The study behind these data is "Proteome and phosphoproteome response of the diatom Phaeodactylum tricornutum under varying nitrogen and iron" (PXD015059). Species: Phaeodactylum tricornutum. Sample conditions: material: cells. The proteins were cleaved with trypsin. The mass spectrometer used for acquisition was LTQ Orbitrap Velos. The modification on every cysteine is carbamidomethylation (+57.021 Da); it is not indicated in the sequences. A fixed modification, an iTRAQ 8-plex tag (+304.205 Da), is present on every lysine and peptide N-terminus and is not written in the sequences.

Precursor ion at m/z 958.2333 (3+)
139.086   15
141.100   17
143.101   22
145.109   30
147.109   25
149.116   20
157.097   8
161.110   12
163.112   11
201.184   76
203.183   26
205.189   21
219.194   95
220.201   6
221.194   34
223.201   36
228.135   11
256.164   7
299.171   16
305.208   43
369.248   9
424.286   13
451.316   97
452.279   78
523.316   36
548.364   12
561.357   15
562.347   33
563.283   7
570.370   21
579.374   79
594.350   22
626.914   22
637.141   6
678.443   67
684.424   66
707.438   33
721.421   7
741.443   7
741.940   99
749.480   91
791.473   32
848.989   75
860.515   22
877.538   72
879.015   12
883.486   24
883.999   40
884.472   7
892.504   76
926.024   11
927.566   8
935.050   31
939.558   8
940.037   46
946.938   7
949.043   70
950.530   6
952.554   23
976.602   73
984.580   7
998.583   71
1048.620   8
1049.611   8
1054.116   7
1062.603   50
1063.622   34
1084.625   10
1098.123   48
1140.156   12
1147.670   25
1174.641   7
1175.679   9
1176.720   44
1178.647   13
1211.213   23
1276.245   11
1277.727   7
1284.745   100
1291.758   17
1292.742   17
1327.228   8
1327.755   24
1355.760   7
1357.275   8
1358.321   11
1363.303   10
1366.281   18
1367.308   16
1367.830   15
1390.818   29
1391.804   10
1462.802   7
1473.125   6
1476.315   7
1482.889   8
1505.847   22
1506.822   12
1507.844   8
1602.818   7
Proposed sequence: FAALKLDDVDSIVQAVQK
Confidence: confident
Runners-up: none
Modified residues: only the fixed ones; Formula: C109[13C]21H218N31[15N]3O37; Precursor mass error: -2.0 ppm; Intensity explained: 63%; Cleavages seen: 17 of 17; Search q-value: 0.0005; Source protein: Uncharacterized protein (PTTT1_LOCUS14250, A0A8J9S3Q2); Species: Phaeodactylum tricornutum; Residues whose order the peaks leave open: none
Ions assigned: 228.135 (int VQ), 256.164 (int AAL), 299.171 (int VQA), 424.286 (a1), 451.316 (y1), 452.279 (b1), 523.316 (b2), 561.357 (b5-H2O++), 562.347 (y2-NH3), 570.370 (b5++), 579.374 (y2), 594.350 (b3), 626.914 (b6++), 678.443 (y3), 684.424 (b7++), 707.438 (b4), 741.940 (b8++), 749.480 (y4), 791.473 (b9++), 848.989 (b10++), 860.515 (y5-NH3), 877.538 (y5), 883.486 (b11-H2O++), 883.999 (b11-NH3++), 892.504 (b11++), 940.037 (b12-H2O++), 949.043 (b12++), 952.554 (prec-NH3+++), 976.602 (y6), 998.583 (b13++), 1062.603 (b14++), 1098.123 (b15++), 1140.156 (y15++), 1147.670 (b16++), 1175.679 (y16++), 1176.720 (y8), 1211.213 (y17++), 1291.758 (y9), 1367.830 (b7), 1390.818 (y10), 1482.889 (b8), 1505.847 (y11)